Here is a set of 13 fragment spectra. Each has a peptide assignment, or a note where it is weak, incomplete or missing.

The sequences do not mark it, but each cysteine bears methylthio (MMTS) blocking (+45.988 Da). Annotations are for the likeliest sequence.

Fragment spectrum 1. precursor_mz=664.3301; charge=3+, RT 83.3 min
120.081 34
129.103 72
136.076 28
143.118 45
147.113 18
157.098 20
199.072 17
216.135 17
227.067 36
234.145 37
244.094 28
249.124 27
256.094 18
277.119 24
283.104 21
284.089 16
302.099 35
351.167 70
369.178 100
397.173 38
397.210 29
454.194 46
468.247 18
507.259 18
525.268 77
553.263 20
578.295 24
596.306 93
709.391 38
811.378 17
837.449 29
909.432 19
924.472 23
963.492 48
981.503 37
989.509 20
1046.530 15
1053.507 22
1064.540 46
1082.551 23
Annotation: nothing assigned
Top hit: no confident match

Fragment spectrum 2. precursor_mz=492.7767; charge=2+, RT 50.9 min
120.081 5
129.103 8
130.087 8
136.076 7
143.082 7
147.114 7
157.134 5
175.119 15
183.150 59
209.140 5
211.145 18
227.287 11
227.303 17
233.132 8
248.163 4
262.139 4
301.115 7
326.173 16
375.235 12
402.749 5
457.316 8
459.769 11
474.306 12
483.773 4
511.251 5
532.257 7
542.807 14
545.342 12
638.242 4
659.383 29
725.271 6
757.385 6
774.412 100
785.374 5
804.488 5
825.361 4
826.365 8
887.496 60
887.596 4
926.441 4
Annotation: y1 (175.119), y3 (375.235), y4 (474.306), y5 (545.342), y6 (659.383), y7 (774.412), y8 (887.496), b2 (211.145), b3 (326.173), b5 (511.251), y7-NH3 (757.385), a2 (183.150), p-H2O^2 (483.773), int DNA (301.115)
Top hit: PLDNAVLSR (99%)
Modifications: none | Molecular formula: C42H73N13O14 | Calculated mass: 983.5400 Da | Share of listed intensity explained: 66% | Residues the ladder does not order: L7-S8

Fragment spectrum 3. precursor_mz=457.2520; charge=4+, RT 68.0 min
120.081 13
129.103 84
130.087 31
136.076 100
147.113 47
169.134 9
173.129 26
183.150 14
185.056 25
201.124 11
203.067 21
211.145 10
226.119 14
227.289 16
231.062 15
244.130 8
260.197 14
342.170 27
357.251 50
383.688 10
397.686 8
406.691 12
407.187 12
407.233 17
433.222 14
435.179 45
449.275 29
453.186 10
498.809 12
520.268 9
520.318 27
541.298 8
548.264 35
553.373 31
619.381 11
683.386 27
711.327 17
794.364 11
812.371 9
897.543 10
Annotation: y1 (147.113), y2 (260.197), y3 (357.251), y5 (553.373), y8 (897.543), y8^2 (449.275), y9^2 (498.809), b3 (453.186), y1-H2O (129.103), y1-NH3 (130.087), b3-H2O (435.179), b4-H2O (548.264), b5-H2O (711.327), b6-H2O (812.371), b6-H2O^2 (406.691), b6-NH3^2 (407.187), int TV-CO (173.129), int PI-CO (183.150), int TV (201.124), int PI (211.145), int DK (244.130), imm. Y (136.076)
Top hit: Q(deam)WHLYTVTDKPVPIK (98%)
Modifications: deamidation on Q1 | Molecular formula: C87H132N20O23 | Calculated mass: 1824.9774 Da | Share of listed intensity explained: 69% | Residues the ladder does not order: Q1-H3, L4-T6, T8-K10, P11-V12

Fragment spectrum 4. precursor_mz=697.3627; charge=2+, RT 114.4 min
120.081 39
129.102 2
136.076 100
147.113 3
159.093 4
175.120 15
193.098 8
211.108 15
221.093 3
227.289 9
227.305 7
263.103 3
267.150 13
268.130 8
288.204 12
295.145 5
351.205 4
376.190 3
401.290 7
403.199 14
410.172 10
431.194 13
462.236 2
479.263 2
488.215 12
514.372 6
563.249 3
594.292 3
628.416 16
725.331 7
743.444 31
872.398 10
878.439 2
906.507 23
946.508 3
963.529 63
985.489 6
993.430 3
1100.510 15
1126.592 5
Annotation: y1 (175.120), y2 (288.204), y3 (401.290), y4 (514.372), y5 (628.416), y6 (743.444), y7 (906.507), y8 (963.529), y9 (1126.592), b2 (211.108), b3 (268.130), b4 (431.194), b5 (488.215), b9 (993.430), y8-NH3 (946.508), b2-H2O (193.098), a4 (403.199), int GY (221.093), imm. Y (136.076)
Top hit: LN(-nh3)GYGYDNLILR (40%)

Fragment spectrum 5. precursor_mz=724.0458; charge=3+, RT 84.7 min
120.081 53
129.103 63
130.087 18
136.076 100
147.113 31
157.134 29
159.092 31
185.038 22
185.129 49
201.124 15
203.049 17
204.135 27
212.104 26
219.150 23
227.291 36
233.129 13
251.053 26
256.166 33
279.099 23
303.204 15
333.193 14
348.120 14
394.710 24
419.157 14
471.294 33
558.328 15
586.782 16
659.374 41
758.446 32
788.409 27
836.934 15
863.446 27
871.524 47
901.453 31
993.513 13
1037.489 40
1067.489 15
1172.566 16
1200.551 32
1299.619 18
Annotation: y1 (147.113), y2 (204.135), y3 (303.204), y5 (471.294), y6 (558.328), y7 (659.374), y8 (758.446), y9 (871.524), y18^2 (901.453), y20^2 (993.513), b2 (185.129), b3 (256.166), b11 (1037.489), b12 (1200.551), b13 (1299.619), y1-H2O (129.103), y1-NH3 (130.087), a2 (157.134), a12 (1172.566), int VT (201.124), imm. Y (136.076)
Top hit: LAALEASGSTNYVLVTSPAVGK plus a sodium ion in place of a proton (+21.982 Da), site not determined (90%)

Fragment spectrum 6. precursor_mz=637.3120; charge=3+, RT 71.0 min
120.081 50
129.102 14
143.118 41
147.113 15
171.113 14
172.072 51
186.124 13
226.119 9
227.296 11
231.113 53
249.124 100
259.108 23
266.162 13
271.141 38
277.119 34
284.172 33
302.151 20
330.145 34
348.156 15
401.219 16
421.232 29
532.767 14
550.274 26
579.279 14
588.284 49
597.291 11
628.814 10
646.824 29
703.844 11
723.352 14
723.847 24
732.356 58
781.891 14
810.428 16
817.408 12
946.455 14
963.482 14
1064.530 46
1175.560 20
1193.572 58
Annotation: y1 (147.113), y2 (284.172), y3 (421.232), y4 (550.274), y6 (810.428), y7 (963.482), y8 (1064.530), y8^2 (532.767), y9 (1193.572), y9^2 (597.291), y10^2 (646.824), y11^2 (703.844), y12^2 (732.356), y13^2 (781.891), y14^2 (817.408), b2 (277.119), b3 (348.156), y1-H2O (129.102), y2-H2O (266.162), y7-NH3 (946.455), y9-H2O (1175.560), y9-H2O^2 (588.284), y12-H2O^2 (723.352), y12-NH3^2 (723.847), b2-H2O (259.108), b3-H2O (330.145), a2 (249.124), int AV-CO (143.118), int AV (171.113), int GN (172.072), int VGN (271.141), imm. F (120.081)
Top hit: EFAVGNVETH(ox)FIEHHK (90%)
Modifications: oxidation on H10 | Molecular formula: C86H124N24O26 | Calculated mass: 1908.9119 Da | Share of listed intensity explained: 87% | Residues the ladder does not order: E1-F2, F11-I12

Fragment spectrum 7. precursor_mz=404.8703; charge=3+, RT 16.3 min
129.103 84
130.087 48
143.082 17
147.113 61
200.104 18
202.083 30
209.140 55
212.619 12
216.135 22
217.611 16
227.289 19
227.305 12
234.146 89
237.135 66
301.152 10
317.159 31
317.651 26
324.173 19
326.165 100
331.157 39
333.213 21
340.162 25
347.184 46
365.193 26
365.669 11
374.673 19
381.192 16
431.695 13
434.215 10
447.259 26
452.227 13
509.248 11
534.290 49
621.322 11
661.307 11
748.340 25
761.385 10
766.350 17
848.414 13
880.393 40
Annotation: y1 (147.113), y2 (234.146), y3 (333.213), y4 (447.259), y5 (534.290), y6 (621.322), y8 (761.385), y8^2 (381.192), y9 (848.414), y10^3 (326.165), b2 (237.135), b3 (365.193), b4 (452.227), b5 (509.248), b7^2 (340.162), b8 (766.350), b9 (880.393), y1-H2O (129.103), y1-NH3 (130.087), y2-H2O (216.135), b3-H2O (347.184), b4-H2O (434.215), b4-H2O^2 (217.611), b7-H2O (661.307), b7-H2O^2 (331.157), b8-H2O (748.340), b8-H2O^2 (374.673), b9-H2O^2 (431.695), a2 (209.140), int SN (202.083), int SNV (301.152)
Top hit: HVQSGT(-h2o)SSNVSK (85%)
Modifications: dehydration on T6 | Molecular formula: C49H81N17O19 | Calculated mass: 1211.5895 Da | Share of listed intensity explained: 86% | Residues the ladder does not order: H1-V2

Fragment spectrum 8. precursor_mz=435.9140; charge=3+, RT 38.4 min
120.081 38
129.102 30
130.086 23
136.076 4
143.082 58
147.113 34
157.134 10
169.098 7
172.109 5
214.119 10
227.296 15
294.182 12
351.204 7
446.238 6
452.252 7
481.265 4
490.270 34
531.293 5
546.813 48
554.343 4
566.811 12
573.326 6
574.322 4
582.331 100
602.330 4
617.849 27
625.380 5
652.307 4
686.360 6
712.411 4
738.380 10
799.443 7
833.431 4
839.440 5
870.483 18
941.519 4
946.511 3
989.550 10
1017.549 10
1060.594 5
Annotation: y1 (147.113), y2 (294.182), y3 (351.204), y4 (452.252), y8 (738.380), y10^2 (490.270), y11^2 (546.813), y12^2 (582.331), y13^2 (617.849), b2 (143.082), b3 (214.119), b7 (625.380), y1-H2O (129.102), y1-NH3 (130.086), y10-H2O^2 (481.265), y12-H2O^2 (573.326), imm. F (120.081)
Top hit: AAALGR(me2)GAASTGFK (85%)
Modifications: dimethylation on R6 | Molecular formula: C57H96N18O17 | Calculated mass: 1304.7201 Da | Share of listed intensity explained: 75% | Residues the ladder does not order: G5-R6, A8-S10

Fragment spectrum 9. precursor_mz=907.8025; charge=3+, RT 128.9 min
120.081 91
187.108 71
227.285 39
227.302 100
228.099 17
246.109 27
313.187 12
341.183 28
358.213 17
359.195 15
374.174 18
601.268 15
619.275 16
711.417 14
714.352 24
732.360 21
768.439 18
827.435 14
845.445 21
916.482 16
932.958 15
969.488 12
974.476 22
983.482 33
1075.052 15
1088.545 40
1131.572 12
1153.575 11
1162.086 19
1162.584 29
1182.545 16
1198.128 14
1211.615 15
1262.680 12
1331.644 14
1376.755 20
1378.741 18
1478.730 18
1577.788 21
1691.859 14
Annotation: y2 (187.108), b3 (246.109), b4 (359.195), b6 (619.275), b7 (732.360), b8 (845.445), b9 (916.482), b11 (1182.545), b18^2 (932.958), b19^2 (983.482), b21^2 (1088.545), b22^2 (1162.086), b23^2 (1211.615), b3-H2O (228.099), b4-H2O (341.183), b6-H2O (601.268), b7-H2O (714.352), b8-H2O (827.435), b19-H2O^2 (974.476), b22-NH3^2 (1153.575), int PLF (358.213), int IME (374.174), imm. F (120.081), b22^2 isotope (1162.584)
Top hit: SGTIMELLAEDGKPVSVDTPLFVIAP, carrying a sodium ion in place of a proton (+21.982 Da) at an undetermined site (90%)

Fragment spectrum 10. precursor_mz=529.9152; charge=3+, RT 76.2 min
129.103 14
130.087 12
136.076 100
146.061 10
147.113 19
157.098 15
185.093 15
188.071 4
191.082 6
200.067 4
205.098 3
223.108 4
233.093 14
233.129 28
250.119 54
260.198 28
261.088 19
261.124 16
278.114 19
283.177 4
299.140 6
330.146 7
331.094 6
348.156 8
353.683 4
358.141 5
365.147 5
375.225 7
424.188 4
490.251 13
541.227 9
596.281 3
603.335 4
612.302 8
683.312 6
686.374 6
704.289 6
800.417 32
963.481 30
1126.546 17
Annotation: y1 (147.113), y2 (260.198), y3 (375.225), y4 (490.251), y5 (603.335), y6 (686.374), y7 (800.417), y8 (963.481), y9 (1126.546), y10^2 (612.302), b2 (278.114), b3 (365.147), y1-H2O (129.103), y1-NH3 (130.087), b2-NH3 (261.088), a2 (250.119), int SP-CO (157.098), int SP (185.093), int PY-CO (233.129), int PY (261.124), int YSP-H2O (330.146), int YSP (348.156), int PYY (424.188), imm. Y (136.076)
Top hit: NYSPYYNT(-h2o)IDDLK (90%)
Modifications: dehydration on T8 | Molecular formula: C73H102N16O24 | Calculated mass: 1586.7253 Da | Share of listed intensity explained: 84% | Residues the ladder does not order: N1-Y2

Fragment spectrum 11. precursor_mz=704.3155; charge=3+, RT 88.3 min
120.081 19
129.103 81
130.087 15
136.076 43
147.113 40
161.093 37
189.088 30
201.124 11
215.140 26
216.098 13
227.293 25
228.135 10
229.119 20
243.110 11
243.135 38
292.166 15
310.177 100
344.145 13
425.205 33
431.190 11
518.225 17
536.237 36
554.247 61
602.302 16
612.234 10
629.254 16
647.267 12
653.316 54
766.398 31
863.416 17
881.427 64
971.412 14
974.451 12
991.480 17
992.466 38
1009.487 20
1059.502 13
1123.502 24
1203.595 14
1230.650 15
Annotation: y1 (147.113), y2 (310.177), y3 (425.205), y4 (554.247), y5 (653.316), y6 (766.398), y7 (881.427), y8 (1009.487), b2 (189.088), b4 (431.190), b5 (518.225), b6 (647.267), b9 (971.412), y1-H2O (129.103), y1-NH3 (130.087), y2-H2O (292.166), y4-H2O (536.237), y7-H2O (863.416), y8-H2O (991.480), y8-NH3 (992.466), y9-NH3 (1123.502), b6-H2O (629.254), a2 (161.093), int DL-CO (201.124), int EL-CO (215.140), int SQ (216.098), int LN (228.135), int DL (229.119), int QN (243.110), int EL (243.135), int VED (344.145), imm. Y (136.076)
Top hit: TSQNSELNN(-nh3)MQDLVEDYK (30%) / TSQNSELN(-nh3)NMQDLVEDYK (30%) / TSQNSELNNMQ(-nh3)DLVEDYK (10%)
The doubt is over which residue is modified.

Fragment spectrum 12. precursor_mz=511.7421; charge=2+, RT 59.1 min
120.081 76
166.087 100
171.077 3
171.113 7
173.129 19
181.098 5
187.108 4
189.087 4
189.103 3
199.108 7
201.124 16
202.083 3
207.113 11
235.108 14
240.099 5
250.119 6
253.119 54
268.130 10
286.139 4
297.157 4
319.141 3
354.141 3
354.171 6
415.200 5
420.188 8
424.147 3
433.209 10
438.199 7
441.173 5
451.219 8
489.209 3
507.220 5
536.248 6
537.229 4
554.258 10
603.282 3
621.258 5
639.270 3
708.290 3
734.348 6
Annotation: nothing assigned
Top hit: unknown

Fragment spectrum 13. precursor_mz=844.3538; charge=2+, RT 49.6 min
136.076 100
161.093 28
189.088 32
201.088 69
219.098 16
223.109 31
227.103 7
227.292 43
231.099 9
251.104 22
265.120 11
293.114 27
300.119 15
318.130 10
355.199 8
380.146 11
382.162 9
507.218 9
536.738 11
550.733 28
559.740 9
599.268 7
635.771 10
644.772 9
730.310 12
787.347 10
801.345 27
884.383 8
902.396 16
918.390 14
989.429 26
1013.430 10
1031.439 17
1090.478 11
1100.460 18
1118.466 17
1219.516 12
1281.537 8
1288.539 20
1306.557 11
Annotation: y2 (219.098), y3 (382.162), b2 (189.088), b7 (787.347), b8 (918.390), b9 (989.429), b10 (1090.478), b11 (1219.516), b12 (1306.557), y2-H2O (201.088), b10-H2O^2 (536.738), b12-H2O (1288.539), b12-H2O^2 (644.772), a2 (161.093), int SY-CO (223.109), int PE (227.103), int TE (231.099), int SY (251.104), int YE-CO (265.120), int YE (293.114), int TES-H2O (300.119), int TES (318.130), int PEK (355.199), int ESY (380.146), int PEKDE (599.268), int PEKDEM (730.310), imm. Y (136.076)
Top hit: TSPEKDEMATESYEA (95%)
Modifications: none | Molecular formula: C69H106N16O31S | Calculated mass: 1686.6931 Da | Share of listed intensity explained: 71% | Residues the ladder does not order: T1-S2, P3-E7, E14-A15

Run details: The material is from Arabidopsis thaliana. Digestion: trypsin. Data were collected with HCD fragmentation on Orbitrap Exploris 480.